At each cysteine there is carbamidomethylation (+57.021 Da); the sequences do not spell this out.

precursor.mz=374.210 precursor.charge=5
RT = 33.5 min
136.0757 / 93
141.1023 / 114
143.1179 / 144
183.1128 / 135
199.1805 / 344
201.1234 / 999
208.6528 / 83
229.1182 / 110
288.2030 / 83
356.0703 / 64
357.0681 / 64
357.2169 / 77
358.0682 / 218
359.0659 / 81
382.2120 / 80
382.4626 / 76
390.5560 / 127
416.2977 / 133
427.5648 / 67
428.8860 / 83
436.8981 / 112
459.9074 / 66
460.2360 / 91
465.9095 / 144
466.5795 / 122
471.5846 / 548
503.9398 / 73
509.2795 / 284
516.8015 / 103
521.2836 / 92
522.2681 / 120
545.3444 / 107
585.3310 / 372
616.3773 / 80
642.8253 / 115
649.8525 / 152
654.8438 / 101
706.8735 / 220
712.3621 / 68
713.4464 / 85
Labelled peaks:
- 416.2977: y3+
- 208.6528: y3++
- 545.3444: y4+
- 616.3773: y5+
- 357.2169: y6++
- 516.8015: y8++
- 585.3310: y9++
- 390.5560: y9+++
- 649.8525: y10++
- 706.8735: y11++
- 471.5846: y11+++
- 509.2795: y12+++
- 229.1182: b2+
- 201.1234: a2+
- 136.0757: Imm-Y
Best match: DLLINEHRYPAEIRK, near certain, 99%
Modified residues: none
Calculated monoisotopic mass: 1866.0112 Da
Share of listed intensity explained: 56%

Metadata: Sample: Homo sapiens. For digestion, trypsin was used. Note that fragmentation was by HCD.